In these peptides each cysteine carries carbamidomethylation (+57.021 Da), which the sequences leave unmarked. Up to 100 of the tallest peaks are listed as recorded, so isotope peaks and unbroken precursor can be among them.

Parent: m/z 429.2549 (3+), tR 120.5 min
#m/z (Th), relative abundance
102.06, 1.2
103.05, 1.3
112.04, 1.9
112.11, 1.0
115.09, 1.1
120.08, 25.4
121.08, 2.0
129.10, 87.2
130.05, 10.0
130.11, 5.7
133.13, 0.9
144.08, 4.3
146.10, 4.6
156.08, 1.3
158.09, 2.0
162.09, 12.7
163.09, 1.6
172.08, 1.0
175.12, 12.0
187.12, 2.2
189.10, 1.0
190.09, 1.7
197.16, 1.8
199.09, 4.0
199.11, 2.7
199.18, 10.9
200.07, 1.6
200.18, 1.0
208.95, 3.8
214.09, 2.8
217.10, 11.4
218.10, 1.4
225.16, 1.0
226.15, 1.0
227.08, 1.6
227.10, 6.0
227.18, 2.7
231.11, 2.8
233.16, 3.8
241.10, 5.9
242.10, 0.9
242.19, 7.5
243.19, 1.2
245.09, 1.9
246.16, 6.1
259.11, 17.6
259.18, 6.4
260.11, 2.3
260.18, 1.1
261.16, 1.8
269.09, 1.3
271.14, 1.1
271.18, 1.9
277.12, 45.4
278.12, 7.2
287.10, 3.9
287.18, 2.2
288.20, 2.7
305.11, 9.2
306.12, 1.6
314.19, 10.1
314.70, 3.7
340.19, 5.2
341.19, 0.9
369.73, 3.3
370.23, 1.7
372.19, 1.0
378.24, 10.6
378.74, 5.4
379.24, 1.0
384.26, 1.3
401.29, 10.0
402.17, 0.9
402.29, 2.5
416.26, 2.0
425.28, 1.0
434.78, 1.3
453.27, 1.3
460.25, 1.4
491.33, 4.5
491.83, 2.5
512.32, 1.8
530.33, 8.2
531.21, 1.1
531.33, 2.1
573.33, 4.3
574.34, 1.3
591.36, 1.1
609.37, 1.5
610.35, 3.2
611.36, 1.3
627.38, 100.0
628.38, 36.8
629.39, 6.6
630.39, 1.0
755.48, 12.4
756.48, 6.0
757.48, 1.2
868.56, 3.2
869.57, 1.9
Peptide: (+42.01)-DFLLKPELLR (prob. 99%)
Modified residues: acetylation on the N-terminus
Formula: C61H100N14O16
Monoisotopic mass: 1284.7442 Da
Cleavages seen: 8 of 9
Measured neutral mass: 1284.743 Da
Residues the ladder does not order: D1-F2
Explained peaks:
175.12  y1 +R
288.20  y2 +L
401.29  y3 +L
530.33  y4 +E
627.38  y5 +P
314.19  y5²⁺
755.48  y6 +K
378.24  y6²⁺
868.56  y7 +L
434.78  y7²⁺
491.33  y8²⁺ +L
305.11  b2 +(+42.01)-DF
158.09  y1-NH3
271.18  y2-NH3
384.26  y3-NH3
512.32  y4-H2O
609.37  y5-H2O
610.35  y5-NH3
369.73  y6-NH3²⁺
287.10  b2-H2O
130.05  a1
277.12  a2
199.11  internal-PE-CO
199.18  internal-LL-CO
226.15  internal-KP
227.10  internal-PE
227.18  internal-LL
233.16  internal-FL-CO
242.19  internal-LK
261.16  internal-FL
340.19  internal-PEL
453.27  internal-PELL
102.06  Imm-E
120.08  Imm-F
121.08  Imm-F iso1
200.18  internal-LL-CO iso1
243.19  internal-LK iso1
278.12  a2 iso1
306.12  b2 iso1
314.70  y5²⁺ iso1
341.19  internal-PEL iso1
370.23  y6-NH3²⁺ iso1
378.74  y6²⁺ iso1
379.24  y6²⁺ iso2
402.29  y3 iso1
491.83  y8²⁺ iso1
531.33  y4 iso1
611.36  y5-NH3 iso1
628.38  y5 iso1
629.39  y5 iso2
630.39  y5 iso3
756.48  y6 iso1
757.48  y6 iso2
869.57  y7 iso1

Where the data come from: This one is from Homo sapiens. The sample: strain: SH-SY5Y; material: cells; genotype: tetracycline-inducible TrkA expression, induced; treatment: NGF, unstimulated control (SILAC mix); method: Q Exactive, triple SILAC labelling; extract: whole proteome, fractionated; silac time points: 0, 24, 48 h; fraction: F7. The protease used was trypsin. Fragmented using HCD.